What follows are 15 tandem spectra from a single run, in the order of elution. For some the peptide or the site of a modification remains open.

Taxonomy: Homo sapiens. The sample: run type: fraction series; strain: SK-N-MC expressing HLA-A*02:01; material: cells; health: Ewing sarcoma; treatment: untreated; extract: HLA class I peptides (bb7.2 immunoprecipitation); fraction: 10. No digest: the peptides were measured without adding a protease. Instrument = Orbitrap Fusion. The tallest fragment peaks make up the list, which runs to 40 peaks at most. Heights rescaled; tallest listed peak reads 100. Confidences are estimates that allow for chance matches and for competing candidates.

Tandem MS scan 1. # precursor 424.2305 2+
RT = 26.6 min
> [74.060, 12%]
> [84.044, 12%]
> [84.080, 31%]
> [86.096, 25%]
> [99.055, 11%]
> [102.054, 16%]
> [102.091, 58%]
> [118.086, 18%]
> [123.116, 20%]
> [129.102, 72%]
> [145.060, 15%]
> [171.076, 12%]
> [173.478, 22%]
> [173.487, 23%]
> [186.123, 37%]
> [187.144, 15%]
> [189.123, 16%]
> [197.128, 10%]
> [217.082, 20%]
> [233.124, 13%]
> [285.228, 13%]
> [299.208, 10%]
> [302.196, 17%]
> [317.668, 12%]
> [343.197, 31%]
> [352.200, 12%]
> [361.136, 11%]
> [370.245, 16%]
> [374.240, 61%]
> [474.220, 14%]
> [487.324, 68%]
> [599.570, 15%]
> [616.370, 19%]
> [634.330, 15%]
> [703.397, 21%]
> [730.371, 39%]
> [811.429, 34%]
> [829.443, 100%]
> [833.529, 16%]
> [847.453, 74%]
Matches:
1. GSSEIGKAV - very high
Chemical formula: C35H62N10O14
Calculated mass: 846.4447 Da
Error: +2.1 ppm
Protein's organism: Homo sapiens
Measured neutral mass: 846.446 Da
Identified fragments: prec (847.45), y(5) (487.32), y(4) (374.24), b(8) (730.37), K-NH3 immonium (84.08), y(7)-H2O^2+ (343.20), L/I immonium (86.10), y(7) (703.40), y(6) (616.37), y(1) (118.09), int IGKA (370.25), E immonium (102.05), y(2) (189.12), b(2) (145.06), b(5) (474.22), E-H2O immonium (84.04), y(7)^2+ (352.20), b(4) (361.14), y(3)-H2O (299.21)

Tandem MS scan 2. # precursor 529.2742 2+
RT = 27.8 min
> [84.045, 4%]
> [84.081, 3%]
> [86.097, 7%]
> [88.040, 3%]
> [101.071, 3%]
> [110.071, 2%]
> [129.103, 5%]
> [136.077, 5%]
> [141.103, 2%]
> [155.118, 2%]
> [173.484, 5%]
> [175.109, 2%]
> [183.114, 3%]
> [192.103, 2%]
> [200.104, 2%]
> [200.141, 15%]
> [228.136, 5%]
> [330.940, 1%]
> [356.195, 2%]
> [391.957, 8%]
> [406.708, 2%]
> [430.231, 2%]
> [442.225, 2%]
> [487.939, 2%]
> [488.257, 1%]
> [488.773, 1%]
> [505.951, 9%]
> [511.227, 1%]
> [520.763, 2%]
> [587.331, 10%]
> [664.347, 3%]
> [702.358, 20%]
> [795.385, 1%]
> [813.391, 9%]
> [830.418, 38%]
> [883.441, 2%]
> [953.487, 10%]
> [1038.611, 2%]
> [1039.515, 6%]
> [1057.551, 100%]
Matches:
1. NLQDGRAQGV - high
Chemical formula: C42H72N16O16
Calculated mass: 1056.5312 Da
Error: +2.5 ppm
Protein's organism: Homo sapiens
Measured neutral mass: 1056.534 Da
Identified fragments: prec (1057.55), y(8) (830.42), y(7) (702.36), a(2) (200.14), y(6) (587.33), y(8)-NH3 (813.39), L/I immonium (86.10), b(2) (228.14), Q-NH3 immonium (84.05), D immonium (88.04), Q immonium (101.07), b(8) (883.44), y(2) (175.11), b(3) (356.20), b(8)^2+ (442.23), y(8)-H2O^2+ (406.71), prec-NH3^2+ (520.76)

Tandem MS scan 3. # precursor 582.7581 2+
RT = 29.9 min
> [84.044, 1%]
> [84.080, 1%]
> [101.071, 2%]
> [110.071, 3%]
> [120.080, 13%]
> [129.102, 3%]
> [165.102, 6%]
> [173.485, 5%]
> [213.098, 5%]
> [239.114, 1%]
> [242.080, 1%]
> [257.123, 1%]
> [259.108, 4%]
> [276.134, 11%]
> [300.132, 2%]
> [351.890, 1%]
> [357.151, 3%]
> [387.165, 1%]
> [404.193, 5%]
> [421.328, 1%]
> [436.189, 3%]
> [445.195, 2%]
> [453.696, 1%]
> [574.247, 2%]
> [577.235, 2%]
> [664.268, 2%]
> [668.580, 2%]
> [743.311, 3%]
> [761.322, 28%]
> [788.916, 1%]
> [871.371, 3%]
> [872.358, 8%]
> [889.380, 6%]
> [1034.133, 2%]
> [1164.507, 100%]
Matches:
1. FQQPSGYGSHG - very high
Chemical formula: C51H69N15O17
Calculated mass: 1163.4996 Da
Error: +1.8 ppm
Protein's organism: Homo sapiens
Measured neutral mass: 1163.502 Da
Identified fragments: prec (1164.51), y(8) (761.32), F immonium (120.08), b(2) (276.13), y(9)-NH3 (872.36), y(9) (889.38), b(3) (404.19), y(2) (213.10), b(2)-NH3 (259.11), y(9)-H2O (871.37), y(4) (357.15), y(9)-H2O^2+ (436.19), H immonium (110.07), y(8)-H2O (743.31), y(6) (577.24), prec-NH3^2+ (574.25), Q immonium (101.07), y(7) (664.27), y(3) (300.13), y(9)^2+ (445.20), int QQ (257.12), b(3)-NH3 (387.17), Q-NH3 immonium (84.04)

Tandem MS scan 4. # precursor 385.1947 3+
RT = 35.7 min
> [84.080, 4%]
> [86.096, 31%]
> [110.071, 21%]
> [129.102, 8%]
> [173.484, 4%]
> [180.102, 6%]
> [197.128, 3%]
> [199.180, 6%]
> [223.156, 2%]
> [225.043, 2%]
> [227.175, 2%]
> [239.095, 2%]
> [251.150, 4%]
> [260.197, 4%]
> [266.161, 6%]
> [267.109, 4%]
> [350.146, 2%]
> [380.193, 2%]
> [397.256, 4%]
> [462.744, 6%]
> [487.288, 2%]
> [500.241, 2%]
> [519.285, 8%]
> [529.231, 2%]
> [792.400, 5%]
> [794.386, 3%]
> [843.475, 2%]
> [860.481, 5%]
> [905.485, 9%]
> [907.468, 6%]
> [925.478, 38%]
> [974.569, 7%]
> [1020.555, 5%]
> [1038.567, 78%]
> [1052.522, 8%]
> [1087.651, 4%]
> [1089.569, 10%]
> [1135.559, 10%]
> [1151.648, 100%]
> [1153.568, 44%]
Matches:
1. TM[Oxidation]IHEIGHSL - high
Chemical formula: C49H80N14O16S
Calculated mass: 1152.5597 Da
Error: +2.2 ppm
Protein's organism: Homo sapiens
Measured neutral mass: 1152.562 Da
Identified fragments: prec (1153.57), L/I immonium (86.10), H immonium (110.07), y(8) (905.49), y(9) (1052.52), y(7) (792.40)

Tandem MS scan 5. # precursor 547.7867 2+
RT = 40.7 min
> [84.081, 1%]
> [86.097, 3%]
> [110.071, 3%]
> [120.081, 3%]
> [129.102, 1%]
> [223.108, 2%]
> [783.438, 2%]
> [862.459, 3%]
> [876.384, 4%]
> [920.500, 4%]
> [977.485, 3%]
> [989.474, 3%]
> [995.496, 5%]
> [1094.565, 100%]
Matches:
1. SSHKKFFDV - high
Chemical formula: C51H75N13O14
Calculated mass: 1093.5556 Da
Error: +2.9 ppm
Protein's organism: Homo sapiens
Measured neutral mass: 1093.559 Da
Identified fragments: prec (1094.57), y(7) (920.50), b(8) (977.49), H immonium (110.07), F immonium (120.08), b(7) (862.46), y(6) (783.44), K-NH3 immonium (84.08)

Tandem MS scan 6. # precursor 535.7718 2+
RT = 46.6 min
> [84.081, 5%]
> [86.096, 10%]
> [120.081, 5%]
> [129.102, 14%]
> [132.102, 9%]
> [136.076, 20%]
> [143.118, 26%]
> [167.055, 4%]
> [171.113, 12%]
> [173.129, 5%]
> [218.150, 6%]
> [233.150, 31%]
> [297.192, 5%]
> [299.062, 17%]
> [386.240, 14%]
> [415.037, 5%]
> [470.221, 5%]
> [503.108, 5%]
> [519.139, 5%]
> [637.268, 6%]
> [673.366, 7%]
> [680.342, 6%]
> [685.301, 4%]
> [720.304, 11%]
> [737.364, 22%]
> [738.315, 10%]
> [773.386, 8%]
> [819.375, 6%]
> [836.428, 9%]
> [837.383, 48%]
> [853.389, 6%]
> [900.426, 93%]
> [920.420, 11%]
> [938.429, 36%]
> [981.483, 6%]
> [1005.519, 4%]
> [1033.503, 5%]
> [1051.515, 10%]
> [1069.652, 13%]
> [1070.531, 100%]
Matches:
1. AVYGFM[Oxidation]PAKA - very high
Chemical formula: C50H75N11O13S
Calculated mass: 1069.5267 Da
Error: +2.2 ppm
Protein's organism: Homo sapiens
Measured neutral mass: 1069.529 Da
Identified fragments: prec (1070.53), y(8) (900.43), a(2) (143.12), y(7) (737.36), Y immonium (136.08), y(4) (386.24), b(2) (171.11), y(8)-CH4SO (836.43), y(7)-CH4SO (673.37), b(9) (981.48), y(6) (680.34), y(2) (218.15), b(8) (853.39), F immonium (120.08), K-NH3 immonium (84.08), int PAK (297.19), b(6) (685.30)

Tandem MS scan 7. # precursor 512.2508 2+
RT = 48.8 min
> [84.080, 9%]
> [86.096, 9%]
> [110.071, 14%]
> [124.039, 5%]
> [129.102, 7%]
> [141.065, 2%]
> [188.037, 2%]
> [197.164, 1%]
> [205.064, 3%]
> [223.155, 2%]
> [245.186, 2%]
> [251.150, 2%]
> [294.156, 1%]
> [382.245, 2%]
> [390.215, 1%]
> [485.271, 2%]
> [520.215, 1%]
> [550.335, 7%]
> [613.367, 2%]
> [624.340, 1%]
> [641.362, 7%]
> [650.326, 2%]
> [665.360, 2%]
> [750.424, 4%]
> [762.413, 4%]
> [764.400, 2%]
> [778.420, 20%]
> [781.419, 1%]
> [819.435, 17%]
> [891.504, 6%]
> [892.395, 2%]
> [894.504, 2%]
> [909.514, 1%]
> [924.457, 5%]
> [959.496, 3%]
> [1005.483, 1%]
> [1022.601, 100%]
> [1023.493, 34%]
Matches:
1. GM[Oxidation]GPDYRVL - very high
Chemical formula: C44H70N12O14S
Calculated mass: 1022.4855 Da
Error: +1.5 ppm
Protein's organism: Homo sapiens
Measured neutral mass: 1022.487 Da
Identified fragments: prec (1023.49), y(7) (819.44), L/I immonium (86.10), y(4) (550.34), y(6) (762.41), b(2) (205.06), y(5) (665.36), b(2)-CH4SO (141.07), b(8) (892.40)
Looks chimeric with: KLQDGVHII (2+), giving y(2) (245.19), y(3) (382.25), b(4) (485.27), b(6) (641.36), b(7) (778.42), y(7) (781.42), b(8) (891.50), y(8) (894.50)

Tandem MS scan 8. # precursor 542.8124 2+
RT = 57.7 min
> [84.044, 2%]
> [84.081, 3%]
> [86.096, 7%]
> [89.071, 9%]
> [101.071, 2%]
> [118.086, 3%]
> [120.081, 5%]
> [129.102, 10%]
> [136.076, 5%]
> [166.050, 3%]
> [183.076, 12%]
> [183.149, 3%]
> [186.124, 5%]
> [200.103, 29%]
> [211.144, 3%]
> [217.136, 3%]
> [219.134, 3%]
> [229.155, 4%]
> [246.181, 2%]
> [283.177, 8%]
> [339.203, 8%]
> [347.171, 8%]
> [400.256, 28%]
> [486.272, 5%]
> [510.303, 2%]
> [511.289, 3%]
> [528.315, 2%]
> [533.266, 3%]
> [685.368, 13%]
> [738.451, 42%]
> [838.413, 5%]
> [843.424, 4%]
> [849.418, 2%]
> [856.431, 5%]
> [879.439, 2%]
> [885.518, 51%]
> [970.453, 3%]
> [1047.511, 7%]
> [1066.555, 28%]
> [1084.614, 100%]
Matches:
1. AQFPLQPGKV - very high
Chemical formula: C51H81N13O13
Calculated mass: 1083.6077 Da
Error: +2.4 ppm
Protein's organism: Homo sapiens
Measured neutral mass: 1083.610 Da
Identified fragments: prec (1084.61), y(8) (885.52), y(7) (738.45), b(2) (200.10), y(4) (400.26), b(6) (685.37), b(2)-NH3 (183.08), b(3) (347.17), int PGK (283.18), int PLQ (339.20), L/I immonium (86.10), int GK (186.12), F immonium (120.08), int QFPL (486.27), y(2)-NH3 (229.16), y(5)-NH3 (511.29), int PL-CO (183.15), y(1) (118.09), K-NH3 immonium (84.08), int PL (211.14), Q-NH3 immonium (84.04), Q immonium (101.07), y(5) (528.32), y(2) (246.18)

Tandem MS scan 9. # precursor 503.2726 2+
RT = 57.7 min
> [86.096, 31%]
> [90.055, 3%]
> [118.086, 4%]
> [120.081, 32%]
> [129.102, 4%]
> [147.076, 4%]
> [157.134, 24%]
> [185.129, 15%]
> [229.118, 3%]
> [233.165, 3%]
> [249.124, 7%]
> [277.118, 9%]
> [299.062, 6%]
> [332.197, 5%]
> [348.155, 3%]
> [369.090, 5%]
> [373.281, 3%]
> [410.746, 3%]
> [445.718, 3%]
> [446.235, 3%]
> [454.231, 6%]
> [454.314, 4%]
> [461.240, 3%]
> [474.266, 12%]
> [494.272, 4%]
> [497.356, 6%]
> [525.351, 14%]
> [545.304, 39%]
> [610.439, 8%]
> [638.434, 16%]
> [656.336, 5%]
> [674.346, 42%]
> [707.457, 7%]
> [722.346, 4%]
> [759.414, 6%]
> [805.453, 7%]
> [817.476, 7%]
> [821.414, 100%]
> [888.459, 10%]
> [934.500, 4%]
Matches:
1. ALFEAAREV - very high
Chemical formula: C45H72N12O14
Calculated mass: 1004.5291 Da
Error: +1.5 ppm
Protein's organism: Homo sapiens
Measured neutral mass: 1004.531 Da
Identified fragments: y(7) (821.41), y(6) (674.35), y(5) (545.30), F immonium (120.08), L/I immonium (86.10), a(2) (157.13), b(2) (185.13), y(4) (474.27), b(8) (888.46), int FE (277.12), int FE-CO (249.12), b(7) (759.41), b(3) (332.20), y(6)-H2O (656.34), y(1) (118.09), y(8) (934.50), int FEA (348.16), y(2)-H2O (229.12), b(4) (461.24)

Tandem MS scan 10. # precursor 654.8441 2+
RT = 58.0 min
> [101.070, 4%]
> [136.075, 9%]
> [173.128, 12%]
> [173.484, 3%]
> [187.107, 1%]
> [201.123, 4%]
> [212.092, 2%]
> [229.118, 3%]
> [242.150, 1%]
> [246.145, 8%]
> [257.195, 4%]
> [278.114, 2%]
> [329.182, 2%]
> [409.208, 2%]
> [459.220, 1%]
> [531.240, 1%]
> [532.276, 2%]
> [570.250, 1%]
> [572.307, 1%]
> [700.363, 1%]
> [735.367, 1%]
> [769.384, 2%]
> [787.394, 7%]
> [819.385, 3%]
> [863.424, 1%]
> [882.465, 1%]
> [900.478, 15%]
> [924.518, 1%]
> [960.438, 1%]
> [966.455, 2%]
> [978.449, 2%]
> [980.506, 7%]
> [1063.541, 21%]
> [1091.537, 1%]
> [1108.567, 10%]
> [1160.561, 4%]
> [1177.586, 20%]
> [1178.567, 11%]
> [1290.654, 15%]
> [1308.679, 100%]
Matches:
1. SLQSDKQLYNL - very high
Chemical formula: C57H93N15O20
Calculated mass: 1307.6721 Da
Error: +1.2 ppm
Protein's organism: Homo sapiens
Measured neutral mass: 1307.674 Da
Identified fragments: prec (1308.68), b(9) (1063.54), b(10) (1177.59), b(8) (900.48), a(2) (173.13), y(9) (1108.57), Y immonium (136.08), y(2) (246.15), y(8) (980.51), b(7) (787.39), Q immonium (101.07), b(10)-NH3 (1160.56), b(2) (201.12), y(2)-NH3 (229.12), int YN (278.11), y(3) (409.21), b(3) (329.18), b(7)-H2O (769.38), b(9)^2+ (532.28), y(9)-NH3 (1091.54), int QSDK (459.22), b(5) (531.24), int LQ (242.15), b(8)-H2O (882.47)

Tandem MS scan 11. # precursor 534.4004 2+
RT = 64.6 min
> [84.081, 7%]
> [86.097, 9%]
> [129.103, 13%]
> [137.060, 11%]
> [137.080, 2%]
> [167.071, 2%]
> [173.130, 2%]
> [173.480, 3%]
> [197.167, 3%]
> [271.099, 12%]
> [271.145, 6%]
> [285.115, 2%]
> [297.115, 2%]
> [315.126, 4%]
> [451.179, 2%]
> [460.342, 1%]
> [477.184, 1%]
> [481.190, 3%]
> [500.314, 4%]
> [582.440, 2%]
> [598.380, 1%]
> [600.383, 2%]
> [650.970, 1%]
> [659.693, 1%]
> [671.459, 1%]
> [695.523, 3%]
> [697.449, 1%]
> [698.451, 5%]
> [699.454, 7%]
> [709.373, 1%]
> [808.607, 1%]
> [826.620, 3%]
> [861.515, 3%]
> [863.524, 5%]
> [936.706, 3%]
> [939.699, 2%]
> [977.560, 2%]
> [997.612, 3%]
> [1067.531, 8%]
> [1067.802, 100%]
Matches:
1. KLKVLKILL - high
Chemical formula: C53H102N12O10
Calculated mass: 1066.7842 Da
Error: +1.9 ppm
Protein's organism: Homo sapiens
Measured neutral mass: 1066.786 Da
Identified fragments: L/I immonium (86.10), K-NH3 immonium (84.08), b(8) (936.71), y(7) (826.62), y(8) (939.70), b(5) (582.44), b(8)-NH3^2+ (460.34)

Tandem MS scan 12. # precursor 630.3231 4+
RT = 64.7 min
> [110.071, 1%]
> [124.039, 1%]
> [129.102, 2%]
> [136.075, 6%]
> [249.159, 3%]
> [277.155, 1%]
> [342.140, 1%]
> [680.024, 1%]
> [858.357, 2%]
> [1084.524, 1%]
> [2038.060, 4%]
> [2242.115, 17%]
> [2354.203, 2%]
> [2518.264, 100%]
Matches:
1. YLGM[Oxidation]PAFKPGEKVLLSDSNLHDA - low
Measured neutral mass: 2517.263 Da
Identified fragments: prec (2518.26), y(21) (2242.12), Y immonium (136.08), y(19) (2038.06), a(2) (249.16), y(8) (858.36), y(19)^3+ (680.02), y(10) (1084.52), y(3) (342.14), b(2) (277.16), H immonium (110.07)

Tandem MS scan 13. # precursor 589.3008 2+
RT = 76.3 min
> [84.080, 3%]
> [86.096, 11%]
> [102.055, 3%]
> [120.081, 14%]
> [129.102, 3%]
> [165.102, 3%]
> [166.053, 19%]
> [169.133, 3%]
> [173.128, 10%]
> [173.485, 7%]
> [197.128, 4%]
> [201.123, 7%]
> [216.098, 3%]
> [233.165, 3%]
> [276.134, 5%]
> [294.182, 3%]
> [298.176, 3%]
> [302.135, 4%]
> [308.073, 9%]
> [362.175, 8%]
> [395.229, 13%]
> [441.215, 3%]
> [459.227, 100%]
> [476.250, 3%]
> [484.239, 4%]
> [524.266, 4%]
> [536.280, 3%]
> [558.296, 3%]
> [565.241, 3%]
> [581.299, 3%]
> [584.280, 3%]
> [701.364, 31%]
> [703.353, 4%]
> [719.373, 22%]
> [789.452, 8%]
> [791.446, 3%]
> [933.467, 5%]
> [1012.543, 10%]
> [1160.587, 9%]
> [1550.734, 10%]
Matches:
1. SLFQGSVPPVM[Oxidation] - very high
Chemical formula: C53H84N12O16S
Calculated mass: 1176.5849 Da
Error: +1.8 ppm
Protein's organism: Homo sapiens
Measured neutral mass: 1176.587 Da
Identified fragments: y(4) (459.23), b(7)-H2O (701.36), b(7) (719.37), y(1) (166.05), F immonium (120.08), y(4)-CH4SO (395.23), L/I immonium (86.10), b(10) (1012.54), a(2) (173.13), y(3) (362.18), b(2) (201.12), int FQ (276.13), int VP (197.13), y(3)-CH4SO (298.18), int VP-CO (169.13), y(5) (558.30), b(4) (476.25), int VPP (294.18), y(4)-H2O (441.22), y(1)-CH4SO (102.06)

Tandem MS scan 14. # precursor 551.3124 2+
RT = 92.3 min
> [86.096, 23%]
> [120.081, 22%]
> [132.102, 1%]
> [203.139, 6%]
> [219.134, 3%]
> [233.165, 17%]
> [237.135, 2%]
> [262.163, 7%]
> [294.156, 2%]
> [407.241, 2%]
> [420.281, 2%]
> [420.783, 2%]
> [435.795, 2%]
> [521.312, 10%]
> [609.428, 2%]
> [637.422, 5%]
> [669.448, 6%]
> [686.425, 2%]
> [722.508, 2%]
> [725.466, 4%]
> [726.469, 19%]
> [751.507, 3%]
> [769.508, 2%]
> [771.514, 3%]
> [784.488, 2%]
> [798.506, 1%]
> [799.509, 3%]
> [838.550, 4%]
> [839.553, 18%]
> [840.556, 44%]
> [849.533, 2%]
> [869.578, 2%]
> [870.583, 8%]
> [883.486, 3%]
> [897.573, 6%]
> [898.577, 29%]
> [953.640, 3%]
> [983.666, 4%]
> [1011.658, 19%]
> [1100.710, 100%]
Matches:
1. GLLTEQLQSL - low
Measured neutral mass: 1100.610 Da
Identified fragments: L/I immonium (86.10), b(8) (883.49), y(2) (219.13), y(1) (132.10)

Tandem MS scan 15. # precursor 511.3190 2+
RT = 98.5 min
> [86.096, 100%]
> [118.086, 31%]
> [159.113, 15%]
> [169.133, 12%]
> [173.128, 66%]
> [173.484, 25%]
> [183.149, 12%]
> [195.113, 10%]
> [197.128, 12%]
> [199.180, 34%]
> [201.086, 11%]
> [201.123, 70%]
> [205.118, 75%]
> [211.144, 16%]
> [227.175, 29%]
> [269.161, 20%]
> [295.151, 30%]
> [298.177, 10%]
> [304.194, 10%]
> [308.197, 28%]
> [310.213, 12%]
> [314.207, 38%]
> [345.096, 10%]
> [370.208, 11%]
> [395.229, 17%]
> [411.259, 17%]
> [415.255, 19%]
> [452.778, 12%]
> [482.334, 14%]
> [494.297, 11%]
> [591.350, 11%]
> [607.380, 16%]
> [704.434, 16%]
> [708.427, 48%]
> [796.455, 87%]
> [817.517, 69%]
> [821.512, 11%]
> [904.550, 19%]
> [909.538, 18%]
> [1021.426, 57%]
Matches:
1. TVLPVPPLSV - very high
Chemical formula: C49H84N10O13
Calculated mass: 1020.6219 Da
Error: +1.5 ppm
Protein's organism: Homo sapiens
Measured neutral mass: 1020.623 Da
Identified fragments: L/I immonium (86.10), y(2) (205.12), b(2) (201.12), b(8) (817.52), a(2) (173.13), y(7) (708.43), b(3) (314.21), y(1) (118.09), int PPL (308.20), b(9) (904.55), y(4) (415.26), int PPLS (395.23), b(4) (411.26), b(6) (607.38), int LP (211.14), b(7) (704.43), int LP-CO (183.15), int PV (197.13), int PV-CO (169.13), int VLP (310.21), y(8) (821.51), int PVPPLS (591.35), y(5)-H2O (494.30), int PLS (298.18), int PP (195.11)